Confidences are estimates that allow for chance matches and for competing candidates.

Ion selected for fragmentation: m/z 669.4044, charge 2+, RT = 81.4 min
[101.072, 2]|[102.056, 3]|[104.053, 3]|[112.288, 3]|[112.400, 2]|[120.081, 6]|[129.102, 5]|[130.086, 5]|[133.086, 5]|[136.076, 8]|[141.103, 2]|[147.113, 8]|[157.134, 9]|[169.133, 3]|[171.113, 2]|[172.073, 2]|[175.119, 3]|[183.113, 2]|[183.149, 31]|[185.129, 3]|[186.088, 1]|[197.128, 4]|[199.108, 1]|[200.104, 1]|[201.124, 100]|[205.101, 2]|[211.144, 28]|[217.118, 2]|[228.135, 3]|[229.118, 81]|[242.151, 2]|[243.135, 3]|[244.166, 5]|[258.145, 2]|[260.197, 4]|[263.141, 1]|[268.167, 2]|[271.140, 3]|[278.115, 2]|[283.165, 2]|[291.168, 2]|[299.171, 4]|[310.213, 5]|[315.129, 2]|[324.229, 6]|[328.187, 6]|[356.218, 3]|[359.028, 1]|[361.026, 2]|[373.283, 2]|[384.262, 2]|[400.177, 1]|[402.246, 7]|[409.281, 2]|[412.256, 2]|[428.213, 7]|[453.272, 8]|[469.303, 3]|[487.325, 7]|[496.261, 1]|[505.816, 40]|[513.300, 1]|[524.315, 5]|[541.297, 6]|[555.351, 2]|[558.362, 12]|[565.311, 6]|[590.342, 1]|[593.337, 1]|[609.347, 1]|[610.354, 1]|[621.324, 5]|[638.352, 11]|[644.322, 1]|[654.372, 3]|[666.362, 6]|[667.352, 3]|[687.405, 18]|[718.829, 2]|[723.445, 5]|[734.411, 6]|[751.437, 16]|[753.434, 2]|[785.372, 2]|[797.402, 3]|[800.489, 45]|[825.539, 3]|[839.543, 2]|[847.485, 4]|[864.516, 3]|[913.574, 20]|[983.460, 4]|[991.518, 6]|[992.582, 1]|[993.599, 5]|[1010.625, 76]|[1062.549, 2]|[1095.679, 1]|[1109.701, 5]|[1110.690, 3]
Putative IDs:
1. DIVPLLEANLIK (prob. 99%)
Modified residues: none; Elemental formula: C62H108N14O18; Calculated mass: 1336.7966 Da; Mass error: -1.8 ppm; Backbone bonds with an ion: 10 of 11; Source protein: Multifunctional fusion protein (lpxC, D8DWV2); Order not shown by the fragments: D1-I2
Annotation:
102.056  E immonium
129.102  y1-H2O+
130.086  y1-NH3+
147.113  y1+
169.133  internal-VP-CO
183.149  internal-PL-CO
186.088  internal-AN
197.128  internal-VP
201.124  a2+
211.144  internal-PL
228.135  internal-NL
229.118  b2+
243.135  internal-LE
260.197  y2+
299.171  internal-ANL
310.213  internal-IVP
315.129  internal-EAN
324.229  internal-PLL
328.187  b3+
356.218  internal-LLE
373.283  y3+
412.256  internal-ANLI
428.213  internal-LEAN
453.272  internal-PLLE
487.325  y4+
505.816  y9++
555.351  y10++
558.362  y5+
638.352  internal-PLLEAN
687.405  y6+
800.489  y7+
913.574  y8+
993.599  y9-NH3+
1010.625  y9+
1109.701  y10+

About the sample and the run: Organism of origin: Segatella baroniae B14. Conditions of this sample: strain: B14; material: cells; medium: M2-B. Proteins were proteolysed with trypsin. Acquisition details: instrument Q Exactive HF, fragmentation HCD.